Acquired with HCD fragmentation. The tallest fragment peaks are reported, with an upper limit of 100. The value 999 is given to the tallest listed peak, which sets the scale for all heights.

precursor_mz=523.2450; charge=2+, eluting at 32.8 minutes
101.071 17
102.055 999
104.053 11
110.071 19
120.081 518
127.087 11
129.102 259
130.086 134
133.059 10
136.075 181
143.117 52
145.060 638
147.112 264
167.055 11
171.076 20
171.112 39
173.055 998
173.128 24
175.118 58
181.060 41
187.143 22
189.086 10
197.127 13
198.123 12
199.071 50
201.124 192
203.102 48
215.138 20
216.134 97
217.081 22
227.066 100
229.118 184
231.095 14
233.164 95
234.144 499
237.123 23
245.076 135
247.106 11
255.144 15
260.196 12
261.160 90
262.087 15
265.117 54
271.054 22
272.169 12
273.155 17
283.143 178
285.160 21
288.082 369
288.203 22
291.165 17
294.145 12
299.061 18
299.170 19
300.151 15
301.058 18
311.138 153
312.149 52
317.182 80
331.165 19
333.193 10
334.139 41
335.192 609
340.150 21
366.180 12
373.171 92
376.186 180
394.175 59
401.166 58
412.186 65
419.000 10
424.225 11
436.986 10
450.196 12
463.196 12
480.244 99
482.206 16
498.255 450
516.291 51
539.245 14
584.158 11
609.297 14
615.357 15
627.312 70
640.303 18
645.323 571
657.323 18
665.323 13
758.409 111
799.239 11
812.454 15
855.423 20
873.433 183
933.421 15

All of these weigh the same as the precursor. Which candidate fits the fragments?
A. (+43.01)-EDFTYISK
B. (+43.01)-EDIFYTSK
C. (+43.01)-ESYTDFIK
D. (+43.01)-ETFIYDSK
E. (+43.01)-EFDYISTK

Answer: B, (+43.01)-EDIFYTSK. How many b and y ions does each candidate match? 6 for A, 10 for B, 4 for C, 4 for D and 4 for E.

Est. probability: 0.99
Peak assignments: 147.11: y1, 234.14: y2, 335.19: y3, 498.26: y4, 645.32: y5, 758.41: y6, 873.43: y7, 173.06: b1, 288.08: b2, 401.17: b3, 129.10: y1-H2O, 130.09: y1-NH3, 216.13: y2-H2O, 317.18: y3-H2O, 480.24: y4-H2O, 627.31: y5-H2O, 855.42: y7-H2O, 145.06: a1, 373.17: a3, 171.08: int(TS-H2O), 189.09: int(TS), 201.12: int(DI-CO), 229.12: int(DI), 233.16: int(IF-CO), 237.12: int(YT-CO), 247.11: int(YT-H2O), 261.16: int(IF), 265.12: int(YT), 283.14: int(FY-CO), 311.14: int(FY), 376.19: int(DIF), 394.18: int(FYT-H2O), 412.19: int(FYT), 424.23: int(IFY), 539.25: int(DIFY), 102.06: imm. E, 120.08: imm. F, 136.08: imm. Y